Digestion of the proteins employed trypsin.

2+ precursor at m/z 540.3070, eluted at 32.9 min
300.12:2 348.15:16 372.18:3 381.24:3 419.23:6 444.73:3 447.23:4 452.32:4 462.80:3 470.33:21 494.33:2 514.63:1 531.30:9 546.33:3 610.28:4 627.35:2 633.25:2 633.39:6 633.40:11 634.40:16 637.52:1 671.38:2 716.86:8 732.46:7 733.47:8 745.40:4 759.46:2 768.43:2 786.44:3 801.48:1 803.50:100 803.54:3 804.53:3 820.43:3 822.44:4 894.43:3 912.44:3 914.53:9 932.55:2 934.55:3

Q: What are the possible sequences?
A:
#1 FEAVYPILK [0.99]

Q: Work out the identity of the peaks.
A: 803.50 y7; 470.33 y4; 348.15 b3; 633.40 y5; 914.53 y8-H2O; 531.30 prec-H2O++; 732.46 y6; 610.28 b5; 447.23 b4; 452.32 y4-H2O; 820.43 b7; 932.55 y8